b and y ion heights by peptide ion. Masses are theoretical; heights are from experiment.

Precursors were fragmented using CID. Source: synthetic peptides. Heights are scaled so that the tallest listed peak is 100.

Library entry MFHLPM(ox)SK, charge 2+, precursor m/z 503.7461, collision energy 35
147.113 1 y(1)
234.145 2 y(2)
265.133 1 b(4)++
279.116 4 b(2)
296.162 1 y(5)++
364.692 100 y(6)++
381.180 1 y(3)
387.177 1 b(6)++
416.175 31 b(3)
430.693 1 b(7)++
438.226 13 y(7)++
478.233 47 y(4)
529.259 20 b(4)
591.317 29 y(5)
626.312 1 b(5)
728.376 28 y(6)
773.347 2 b(6)
860.379 1 b(7)
875.444 4 y(7)

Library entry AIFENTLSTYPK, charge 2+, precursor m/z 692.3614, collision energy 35
244.166 17 y(2)
332.197 4 b(3)
405.224 1 y(7)++
407.229 24 y(3)
461.239 7 b(4)
462.245 2 y(8)++
508.277 11 y(4)
526.767 1 y(9)++
575.282 7 b(5)
595.309 43 y(5)
600.301 100 y(10)++
656.843 4 y(11)++
676.330 8 b(6)
708.393 17 y(6)
789.414 12 b(7)
809.440 13 y(7)
876.446 4 b(8)
923.483 28 y(8)
977.494 8 b(9)
1052.526 17 y(9)
1140.557 15 b(10)
1199.594 33 y(10)
1237.610 1 b(11)
1312.678 1 y(11)

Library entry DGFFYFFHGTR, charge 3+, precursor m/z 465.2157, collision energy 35
167.098 1 y(3)++
173.056 3 b(2)
175.119 1 y(1)
235.627 2 y(4)++
276.167 1 y(2)
309.161 7 y(5)++
320.124 6 b(3)
333.188 5 y(3)
382.696 16 y(6)++
464.227 1 y(7)++
467.193 1 b(4)
470.247 3 y(4)
531.229 1 b(8)++
537.761 100 y(8)++
559.740 1 b(9)++
611.296 28 y(9)++
617.315 11 y(5)
630.256 1 b(5)
639.806 7 y(10)++
764.384 2 y(6)
777.324 1 b(6)
924.393 1 b(7)
927.447 1 y(7)

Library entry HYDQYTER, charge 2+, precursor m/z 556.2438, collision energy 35
175.119 4 y(1)
301.130 47 b(2)
304.162 2 y(2)
348.669 1 y(5)++
354.143 5 b(5)++
404.667 1 b(6)++
405.209 4 y(3)
406.183 1 y(6)++
416.156 15 b(3)
469.188 1 b(7)++
487.714 8 y(7)++
544.215 6 b(4)
568.273 11 y(4)
696.331 44 y(5)
707.278 4 b(5)
808.326 2 b(6)
811.358 100 y(6)
937.369 11 b(7)
974.421 69 y(7)

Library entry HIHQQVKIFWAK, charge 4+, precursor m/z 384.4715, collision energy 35
126.079 1 b(2)++
130.075 24 b(3)+++
147.113 14 y(1)
194.608 46 b(3)++
202.618 4 y(3)++
215.447 4 b(5)+++
218.150 14 y(2)
251.150 27 b(2)
258.638 34 b(4)++
264.830 2 y(6)+++
276.152 26 y(4)++
291.168 7 b(7)+++
322.667 100 b(5)++
328.863 28 b(8)+++
332.694 37 y(5)++
372.201 48 b(6)++
388.209 13 b(3)
396.742 20 y(6)++
404.229 60 y(3)
428.912 5 y(10)+++
436.248 34 b(7)++
439.912 36 b(10)+++
446.276 66 y(7)++
463.591 71 b(11)+++
466.607 36 y(11)+++
492.791 22 b(8)++
510.305 26 y(8)++
516.268 11 b(4)
551.298 62 y(4)
566.325 61 b(9)++
574.335 31 y(9)++
644.326 7 b(5)
659.364 15 b(10)++
664.382 17 y(5)
699.406 1 y(11)++
743.395 19 b(6)
792.477 2 y(6)
891.545 1 y(7)
984.574 1 b(8)
1019.604 1 y(8)

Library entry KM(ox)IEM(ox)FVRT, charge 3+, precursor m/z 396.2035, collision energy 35
120.066 4 y(1)
188.121 1 y(3)++
195.114 1 b(3)++
259.636 2 b(4)++
261.655 6 y(4)++
276.138 13 b(2)
276.167 13 y(2)
333.153 36 b(5)++
335.173 13 y(5)++
375.235 100 y(3)
389.222 6 b(3)
399.694 1 y(6)++
406.688 4 b(6)++
456.222 7 b(7)++
456.236 7 y(7)++
518.264 10 b(4)
522.303 34 y(4)
529.754 2 y(8)++
534.272 9 b(8)++
665.300 9 b(5)
669.339 1 y(5)
798.381 1 y(6)
812.368 2 b(6)

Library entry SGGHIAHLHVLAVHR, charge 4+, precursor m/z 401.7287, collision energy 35
137.754 1 y(3)+++
145.061 3 b(2)
156.593 5 y(2)++
161.433 1 y(4)+++
170.074 2 b(4)++
175.119 63 y(1)
199.127 16 y(5)+++
202.082 1 b(3)
206.127 9 y(3)++
226.616 2 b(5)++
232.150 8 y(6)+++
241.645 7 y(4)++
258.473 1 b(8)+++
262.135 1 b(6)++
277.836 7 y(7)+++
298.187 16 y(5)++
304.160 6 b(9)+++
312.178 37 y(2)
315.531 21 y(8)+++
330.664 10 b(7)++
337.182 6 b(10)+++
339.141 7 b(4)
347.722 14 y(6)++
361.217 2 y(9)+++
374.877 21 b(11)+++
384.896 23 y(10)+++
387.206 10 b(8)++
411.246 26 y(3)
416.251 20 y(7)++
422.591 17 y(11)+++
431.579 3 b(13)+++
452.225 5 b(5)
455.736 74 b(9)++
468.277 21 y(12)+++
472.793 13 y(8)++
477.265 7 b(14)+++
482.283 72 y(4)
487.285 54 y(13)+++
505.270 100 b(10)++
506.292 81 y(14)+++
523.262 4 b(6)
541.323 8 y(9)++
561.812 30 b(11)++
576.841 7 y(10)++
595.367 19 y(5)
597.331 55 b(12)++
633.383 10 y(11)++
646.865 8 b(13)++
660.321 8 b(7)
694.436 5 y(6)
715.394 1 b(14)++
773.405 4 b(8)
831.495 1 y(7)
910.464 1 b(9)